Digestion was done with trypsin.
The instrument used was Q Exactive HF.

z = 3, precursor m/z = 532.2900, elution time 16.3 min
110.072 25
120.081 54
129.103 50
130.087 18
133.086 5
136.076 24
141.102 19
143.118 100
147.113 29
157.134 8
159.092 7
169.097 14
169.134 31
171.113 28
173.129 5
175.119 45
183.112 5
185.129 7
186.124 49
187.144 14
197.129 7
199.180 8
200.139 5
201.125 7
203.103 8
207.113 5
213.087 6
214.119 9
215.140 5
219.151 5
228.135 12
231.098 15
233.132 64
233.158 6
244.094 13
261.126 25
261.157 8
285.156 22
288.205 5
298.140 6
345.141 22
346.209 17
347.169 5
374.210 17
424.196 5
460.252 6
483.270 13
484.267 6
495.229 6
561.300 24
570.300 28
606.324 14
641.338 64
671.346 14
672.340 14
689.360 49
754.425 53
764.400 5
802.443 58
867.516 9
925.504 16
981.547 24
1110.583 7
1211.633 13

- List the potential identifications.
  #1 GLNVTENLLASHGAAK (high, 99%)

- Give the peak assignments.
  H immonium = 110.072, y1-H2O = 129.103, y1-NH3 = 130.087, a2 = 143.118, y1 = 147.113, int(LA-CO) = 157.134, b2 = 171.113, int(LA) = 185.129, int(NV-CO) = 186.124, y2-H2O = 200.139, y2-NH3 = 201.125, int(TE-CO) = 203.103, int(TE-H2O) = 213.087, int(NV) = 214.119, int(LN) = 228.135, int(TE) = 231.098, int(EN) = 244.094, b3 = 285.156, int(TEN) = 345.141, y4 = 346.209, y5 = 483.270, y6 = 570.300, y12^2+ = 606.324, y7 = 641.338, b14^2+ = 689.360, y8 = 754.425, y10 = 981.547, y11 = 1110.583, y12 = 1211.633

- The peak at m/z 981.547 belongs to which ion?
  Ion: y10. m/z: 981.547. Corresponds to the last 10 residues (NLLASHGAAK), charge 1+.

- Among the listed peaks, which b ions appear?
  b2, b3 and b14.

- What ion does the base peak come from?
  m/z 143.118 is a2: the first 2 residues (GL), charge 1+, minus CO.